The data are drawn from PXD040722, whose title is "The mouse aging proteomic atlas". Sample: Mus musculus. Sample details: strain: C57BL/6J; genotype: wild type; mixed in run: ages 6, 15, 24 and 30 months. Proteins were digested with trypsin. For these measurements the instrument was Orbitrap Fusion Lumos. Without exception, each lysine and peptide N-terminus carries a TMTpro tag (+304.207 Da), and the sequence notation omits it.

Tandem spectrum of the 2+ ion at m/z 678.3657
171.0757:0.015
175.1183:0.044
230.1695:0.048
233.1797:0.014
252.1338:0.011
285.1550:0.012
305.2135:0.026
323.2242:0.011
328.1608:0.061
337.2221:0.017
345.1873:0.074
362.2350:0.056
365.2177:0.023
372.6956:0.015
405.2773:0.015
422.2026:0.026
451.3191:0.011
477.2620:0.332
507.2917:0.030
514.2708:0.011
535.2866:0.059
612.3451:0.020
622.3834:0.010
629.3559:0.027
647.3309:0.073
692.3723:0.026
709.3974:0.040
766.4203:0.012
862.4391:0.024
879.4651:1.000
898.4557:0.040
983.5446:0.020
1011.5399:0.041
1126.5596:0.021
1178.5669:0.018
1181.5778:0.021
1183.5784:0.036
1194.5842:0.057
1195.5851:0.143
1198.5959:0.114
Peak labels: y1 175.1183, y3 345.1873, y6 612.3451, y7 709.3974, y8 766.4203, y9 879.4651, b1 362.2350, b2 477.2620, b4 647.3309, b7 898.4557, b8 1011.5399, y3-NH3 328.1608, y7-NH3 692.3723, y9-NH3 862.4391, a8 983.5446, int(P(ox)G) 171.0757, int(GPP) 252.1338, int(PPGI) 365.2177, int(P(ox)GPPG) 422.2026, int(P(ox)GPPGI) 535.2866, intact tag 305.2135
Possible sequences:
1) GDP(ox)GPPGIP(ox)GR (75%)
2) other (25%)
Observed mass: 1354.717 Da